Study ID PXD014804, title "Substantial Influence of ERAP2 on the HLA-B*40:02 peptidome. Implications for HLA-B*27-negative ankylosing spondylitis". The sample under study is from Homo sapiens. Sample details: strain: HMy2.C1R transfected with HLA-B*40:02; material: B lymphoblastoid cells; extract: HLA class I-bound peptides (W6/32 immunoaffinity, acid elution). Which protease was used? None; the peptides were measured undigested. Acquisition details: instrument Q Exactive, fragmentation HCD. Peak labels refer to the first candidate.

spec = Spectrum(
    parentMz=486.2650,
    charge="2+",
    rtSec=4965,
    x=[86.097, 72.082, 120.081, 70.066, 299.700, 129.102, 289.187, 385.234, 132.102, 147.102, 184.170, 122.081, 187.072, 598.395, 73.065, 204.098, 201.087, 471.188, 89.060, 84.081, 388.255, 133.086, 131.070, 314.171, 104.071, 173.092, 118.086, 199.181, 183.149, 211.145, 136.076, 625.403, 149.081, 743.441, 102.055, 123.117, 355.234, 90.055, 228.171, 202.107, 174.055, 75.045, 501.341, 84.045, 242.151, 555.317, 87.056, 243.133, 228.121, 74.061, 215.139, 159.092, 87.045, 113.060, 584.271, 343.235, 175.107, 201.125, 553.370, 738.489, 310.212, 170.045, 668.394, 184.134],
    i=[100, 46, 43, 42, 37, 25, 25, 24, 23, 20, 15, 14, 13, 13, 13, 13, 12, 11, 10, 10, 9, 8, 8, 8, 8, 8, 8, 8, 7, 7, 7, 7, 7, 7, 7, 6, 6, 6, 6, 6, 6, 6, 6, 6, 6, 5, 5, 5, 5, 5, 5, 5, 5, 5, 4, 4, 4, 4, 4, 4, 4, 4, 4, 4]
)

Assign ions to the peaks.
  90.055 y1
  289.187 y3
  388.255 y4
  501.341 y5
  598.395 y6
  299.700 y6++
  471.188 b4
  584.271 b5
  84.045 a1
  183.149 int PL-CO
  211.145 int PL
  228.171 int VK
  310.212 int PLV
  70.066 imm P
  72.082 imm V
  84.081 imm K-NH3
  86.097 imm L/I
  120.081 imm F

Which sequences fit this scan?
  (-17.03)-QDFPLVKAA: firm

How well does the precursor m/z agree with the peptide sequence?
The calculated m/z is 486.2635, so the error is +3.2 ppm.

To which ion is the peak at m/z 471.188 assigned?
The ion at m/z 471.188 is b4, corresponding to the first 4 residues (QDFP), charge 1+.